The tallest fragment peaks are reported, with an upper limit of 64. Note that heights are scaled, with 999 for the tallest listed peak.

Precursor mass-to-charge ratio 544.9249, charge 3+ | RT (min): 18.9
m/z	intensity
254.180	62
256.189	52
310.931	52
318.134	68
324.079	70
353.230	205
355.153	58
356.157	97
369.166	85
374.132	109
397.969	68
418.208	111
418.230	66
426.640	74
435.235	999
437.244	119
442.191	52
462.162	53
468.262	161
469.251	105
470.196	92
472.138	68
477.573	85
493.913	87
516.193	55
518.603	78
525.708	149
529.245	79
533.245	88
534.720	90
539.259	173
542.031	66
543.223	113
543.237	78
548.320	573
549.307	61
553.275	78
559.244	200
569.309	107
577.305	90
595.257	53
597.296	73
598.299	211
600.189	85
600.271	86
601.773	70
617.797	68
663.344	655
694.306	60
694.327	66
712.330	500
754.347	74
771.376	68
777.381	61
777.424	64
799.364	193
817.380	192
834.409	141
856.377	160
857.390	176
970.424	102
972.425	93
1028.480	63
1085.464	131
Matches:
1. RPVDEDSGNDLPYR 0.99
Mods: none; Formula: C68H105N21O26; Matched intensity: 56%; Protein match: Heme transporter BhuA (BruAb1_1345, Q57CF7); Organism: Brucella abortus; Precursor neutral mass: 1631.753 Da
Ions assigned: 353.230 b3, 374.132 internal DSGN, 418.208 y3-NH3, 435.235 y3, 468.262 b4, 534.720 b10-NH3(2+), 539.259 parent-NH3(3+), 543.223 b10(2+), 548.320 y4, 597.296 b5, 663.344 y5, 694.306 b6-H2O, 712.330 b6, 777.381 y6, 799.364 b7, 817.380 y7-NH3, 834.409 y7, 856.377 b8, 970.424 b9, 1085.464 b10

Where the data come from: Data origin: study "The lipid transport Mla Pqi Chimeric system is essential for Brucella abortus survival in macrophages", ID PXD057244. The analysed material came from Brucella abortus. Peptides were produced with trypsin as the protease. Analysis was carried out on timsTOF Pro.